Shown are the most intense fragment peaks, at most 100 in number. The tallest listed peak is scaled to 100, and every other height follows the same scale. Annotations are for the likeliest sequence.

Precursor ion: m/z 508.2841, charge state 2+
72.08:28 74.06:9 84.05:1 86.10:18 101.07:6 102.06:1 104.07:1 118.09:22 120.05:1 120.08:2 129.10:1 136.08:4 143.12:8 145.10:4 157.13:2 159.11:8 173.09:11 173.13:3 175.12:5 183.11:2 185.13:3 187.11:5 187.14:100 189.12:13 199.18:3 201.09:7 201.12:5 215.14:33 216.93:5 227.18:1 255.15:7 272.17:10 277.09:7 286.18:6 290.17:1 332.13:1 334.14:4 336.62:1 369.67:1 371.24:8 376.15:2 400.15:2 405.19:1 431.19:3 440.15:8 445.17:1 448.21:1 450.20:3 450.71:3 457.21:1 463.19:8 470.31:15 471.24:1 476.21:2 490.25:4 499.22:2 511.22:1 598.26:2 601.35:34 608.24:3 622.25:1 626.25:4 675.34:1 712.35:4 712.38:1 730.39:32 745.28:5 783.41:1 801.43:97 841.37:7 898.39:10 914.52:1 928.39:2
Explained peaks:
Imm-V 72.08
a1 74.06
Imm-E-H2O 84.05
Imm-L/I 86.10
Imm-E 102.06
internal LA-CO 157.13
internal AE-CO 173.09
y1 175.12
internal LA 185.13
a2 187.14
internal AE 201.09
b2 215.14
y2-NH3 255.15
y2 272.17
b3 286.18
internal AEM 332.13
y3 371.24
internal AEMV 431.19
y4 470.31
y5 601.35
y6-H2O 712.38
y6 730.39
y7-H2O 783.41
y7 801.43
y8 914.52
Interpretation: TLAEMVVPR
Conf.: secure
Precursor mass error: +0.4 ppm | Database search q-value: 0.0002 | Protein: V-type proton ATPase subunit C 1 (ATP6V1C1, P21283) | Precursor neutral mass: 1014.554 Da

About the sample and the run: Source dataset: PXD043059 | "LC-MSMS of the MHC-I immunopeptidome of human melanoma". This sample is of Homo sapiens origin. Recorded for this sample: extract: MHC class I immunoprecipitated peptides. Note that the peptides were measured with no protease digestion. Data acquired on orbitrap.